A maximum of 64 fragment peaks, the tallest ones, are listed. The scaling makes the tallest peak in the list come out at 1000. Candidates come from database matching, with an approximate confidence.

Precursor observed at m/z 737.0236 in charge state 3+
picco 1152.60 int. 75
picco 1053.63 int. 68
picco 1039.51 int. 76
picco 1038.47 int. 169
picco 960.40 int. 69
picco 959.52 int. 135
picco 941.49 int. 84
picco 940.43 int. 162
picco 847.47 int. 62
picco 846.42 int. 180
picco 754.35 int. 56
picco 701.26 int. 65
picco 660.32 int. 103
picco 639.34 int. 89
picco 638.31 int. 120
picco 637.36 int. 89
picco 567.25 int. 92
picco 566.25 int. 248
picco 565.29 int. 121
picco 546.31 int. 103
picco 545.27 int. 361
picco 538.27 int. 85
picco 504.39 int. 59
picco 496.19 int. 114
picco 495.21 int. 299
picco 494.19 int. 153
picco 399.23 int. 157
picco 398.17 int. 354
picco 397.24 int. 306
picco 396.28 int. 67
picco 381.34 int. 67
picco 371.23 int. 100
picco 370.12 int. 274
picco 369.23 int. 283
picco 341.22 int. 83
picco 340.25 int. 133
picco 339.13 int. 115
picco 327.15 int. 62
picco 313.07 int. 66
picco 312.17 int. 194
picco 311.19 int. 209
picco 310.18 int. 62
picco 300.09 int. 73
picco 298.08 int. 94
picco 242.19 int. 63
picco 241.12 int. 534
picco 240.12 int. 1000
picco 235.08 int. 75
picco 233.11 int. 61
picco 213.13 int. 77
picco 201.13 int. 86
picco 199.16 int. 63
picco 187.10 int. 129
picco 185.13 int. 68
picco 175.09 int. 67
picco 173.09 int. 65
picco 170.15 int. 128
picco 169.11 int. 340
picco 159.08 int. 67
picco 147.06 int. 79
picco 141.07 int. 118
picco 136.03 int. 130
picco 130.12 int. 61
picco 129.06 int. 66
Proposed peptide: GRIS(+79.97)VGSDADLVIWDPDSVK - 0.65; else GRISVGS(+79.97)DADLVIWDPDSVK - 0.30
Localization is not certain.
From protein: Dihydropyrimidinase-related protein 2 (Dpysl2, O08553)
Residues: 399-418
Species: Mus musculus
Peak annotations for the leading candidate: {"y1-18": 129.06, "y1": 147.06, "immonium W": 159.08, "b3-17": 310.18, "b3": 327.15, "b7(2+)": 369.23, "b4-98": 396.28, "b4": 494.19, "y5": 545.27, "y5 13C": 546.31, "a5": 565.29, "y6": 660.32, "b8-98": 754.35, "y7": 846.42, "y7 13C": 847.47, "b10-98": 940.43, "y8": 959.52, "y8 13C": 960.40, "b10": 1038.47, "b10 13C": 1039.51, "b11-98": 1053.63, "b12-98": 1152.60}

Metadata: Organism: Mus musculus. Data acquired on Orbitrap Fusion Lumos. Fragment masses are of low resolution, good to about 0.5 m/z.